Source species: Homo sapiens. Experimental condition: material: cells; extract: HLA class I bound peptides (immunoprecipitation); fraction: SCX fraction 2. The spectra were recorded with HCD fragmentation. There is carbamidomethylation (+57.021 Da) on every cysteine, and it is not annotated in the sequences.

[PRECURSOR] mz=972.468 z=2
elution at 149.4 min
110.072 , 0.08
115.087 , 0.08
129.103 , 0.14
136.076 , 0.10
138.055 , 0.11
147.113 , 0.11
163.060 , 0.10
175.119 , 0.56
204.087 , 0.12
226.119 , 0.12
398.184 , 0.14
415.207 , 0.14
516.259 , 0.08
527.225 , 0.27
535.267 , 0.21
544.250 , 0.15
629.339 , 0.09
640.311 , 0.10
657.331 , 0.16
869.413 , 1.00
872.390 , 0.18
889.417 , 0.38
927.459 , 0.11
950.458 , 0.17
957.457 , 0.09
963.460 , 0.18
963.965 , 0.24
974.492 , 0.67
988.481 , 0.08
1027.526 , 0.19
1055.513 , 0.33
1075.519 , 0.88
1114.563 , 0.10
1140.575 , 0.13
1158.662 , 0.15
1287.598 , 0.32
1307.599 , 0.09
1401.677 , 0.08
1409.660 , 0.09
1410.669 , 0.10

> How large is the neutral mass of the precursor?
Multiplying (m/z − 1.00728) by 2 gives a neutral mass of 1942.921 Da.

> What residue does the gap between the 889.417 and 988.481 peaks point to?
The spacing of 99.064 matches valine (V), whose residue mass is 99.068.

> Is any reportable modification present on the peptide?
Yes, as follows: cyclisation to pyroglutamate on the N-terminus.

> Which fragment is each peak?
- y1+, 175.119
- y4+, 535.267
- y7+, 889.417
- y8+, 988.481
- y9+, 1075.519
- y11+, 1287.598
- b3+, 415.207
- b4+, 544.250
- b5+, 657.331
- b7+, 869.413
- b9+, 1055.513
- b12+, 1409.660
- y7-NH3+, 872.390
- b3-NH3+, 398.184
- b4-NH3+, 527.225
- b5-NH3+, 640.311
- a4+, 516.259
- a5+, 629.339
- p-H2O++, 963.460
- internal-PQ, 226.119
- p-H2O++ isotope, 963.965
- b12+ isotope, 1410.669

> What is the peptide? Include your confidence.
[-17.0265]-QFRELPDSVPQECTVR - 99%

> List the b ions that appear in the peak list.
b3, b4, b5, b7, b9 and b12.

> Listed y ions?
y1, y4, y7, y8, y9 and y11.

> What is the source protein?
Myoferlin (MYOF, Q9NZM1), residues 1541 to 1556.

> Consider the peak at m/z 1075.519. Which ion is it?
The peak at m/z 1075.519 belongs to y9+, i.e. the last 9 residues (SVPQECTVR), charge 1+.